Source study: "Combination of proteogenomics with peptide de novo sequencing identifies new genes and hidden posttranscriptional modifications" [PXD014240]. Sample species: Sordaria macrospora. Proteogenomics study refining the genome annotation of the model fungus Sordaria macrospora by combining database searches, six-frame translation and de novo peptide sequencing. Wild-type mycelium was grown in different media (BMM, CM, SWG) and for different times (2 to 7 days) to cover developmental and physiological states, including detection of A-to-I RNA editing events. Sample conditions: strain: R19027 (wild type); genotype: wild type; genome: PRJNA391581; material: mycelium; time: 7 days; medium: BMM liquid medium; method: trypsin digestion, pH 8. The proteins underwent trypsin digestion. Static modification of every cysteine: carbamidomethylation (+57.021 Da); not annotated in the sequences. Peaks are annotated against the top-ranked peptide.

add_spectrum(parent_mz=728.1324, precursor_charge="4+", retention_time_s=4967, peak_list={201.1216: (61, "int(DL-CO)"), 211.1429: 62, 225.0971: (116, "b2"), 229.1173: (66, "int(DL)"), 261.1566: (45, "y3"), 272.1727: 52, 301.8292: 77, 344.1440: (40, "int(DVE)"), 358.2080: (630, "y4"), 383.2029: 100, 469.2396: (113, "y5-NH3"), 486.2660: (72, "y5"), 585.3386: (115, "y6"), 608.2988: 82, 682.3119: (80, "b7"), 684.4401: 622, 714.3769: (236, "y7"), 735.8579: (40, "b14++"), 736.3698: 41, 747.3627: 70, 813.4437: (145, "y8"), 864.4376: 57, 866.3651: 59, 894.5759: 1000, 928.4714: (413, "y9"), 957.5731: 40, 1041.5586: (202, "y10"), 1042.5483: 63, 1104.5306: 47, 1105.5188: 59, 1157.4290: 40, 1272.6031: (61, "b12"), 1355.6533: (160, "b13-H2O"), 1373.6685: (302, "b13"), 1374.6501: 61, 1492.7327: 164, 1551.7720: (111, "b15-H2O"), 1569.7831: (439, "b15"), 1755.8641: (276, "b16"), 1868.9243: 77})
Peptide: SHGVDSVKDLAYTPVWILDVEVQPGGK
Est. probability: 0.99
Modified residues: none
Calculated mass: 2908.4971 Da
Matched intensity: 57%
Cleavages seen: 15 of 26
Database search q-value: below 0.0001
Order not shown by the fragments: S1-H2, G3-V7, K8-Y12, G25-K27